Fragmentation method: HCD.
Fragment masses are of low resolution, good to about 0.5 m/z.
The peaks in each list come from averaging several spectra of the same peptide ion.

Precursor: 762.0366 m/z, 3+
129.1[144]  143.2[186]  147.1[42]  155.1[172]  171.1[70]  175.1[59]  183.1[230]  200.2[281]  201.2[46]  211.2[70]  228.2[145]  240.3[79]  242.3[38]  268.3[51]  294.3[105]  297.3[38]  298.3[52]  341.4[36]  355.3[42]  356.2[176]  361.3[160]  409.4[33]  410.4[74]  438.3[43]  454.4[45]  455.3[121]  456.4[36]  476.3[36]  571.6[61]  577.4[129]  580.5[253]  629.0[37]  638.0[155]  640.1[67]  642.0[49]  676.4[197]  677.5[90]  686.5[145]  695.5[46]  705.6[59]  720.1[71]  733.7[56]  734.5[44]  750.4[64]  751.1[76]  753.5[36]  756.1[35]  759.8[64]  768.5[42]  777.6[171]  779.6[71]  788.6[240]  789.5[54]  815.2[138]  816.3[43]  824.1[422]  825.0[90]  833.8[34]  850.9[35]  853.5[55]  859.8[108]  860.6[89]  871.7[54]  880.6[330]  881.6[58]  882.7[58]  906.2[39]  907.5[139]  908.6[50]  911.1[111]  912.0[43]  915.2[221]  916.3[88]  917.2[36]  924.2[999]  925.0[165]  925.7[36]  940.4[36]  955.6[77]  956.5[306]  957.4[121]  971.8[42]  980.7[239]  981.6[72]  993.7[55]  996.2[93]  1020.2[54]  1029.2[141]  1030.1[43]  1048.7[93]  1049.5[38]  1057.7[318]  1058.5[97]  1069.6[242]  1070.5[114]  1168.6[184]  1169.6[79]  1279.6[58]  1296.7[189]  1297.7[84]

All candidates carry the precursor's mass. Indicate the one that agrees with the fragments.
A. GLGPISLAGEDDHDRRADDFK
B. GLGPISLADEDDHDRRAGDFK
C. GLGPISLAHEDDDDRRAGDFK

Final answer: A, GLGPISLAGEDDHDRRADDFK.

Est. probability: 99%
Marked peaks: y1-H2O at 129.1, a2 at 143.2, y1 at 147.1, b2 at 171.1, a3 at 200.2, b3 at 228.2, y2 at 294.3, y3 at 409.4, b5 at 438.3, y9++ at 580.5, y10++ at 638.0, y11-H2O++ or y18+++ at 686.5, y11++ at 695.5, y12++ at 759.8, y13++ at 788.6, y14++ at 824.1, y15++ at 880.6, y7 at 907.5, y7 13C at 908.6, y16++ at 924.2, y17++ at 980.7, b19++ at 996.2, y18++ at 1029.2, y19-H2O++ at 1048.7, y19++ at 1057.7, b20++ at 1069.6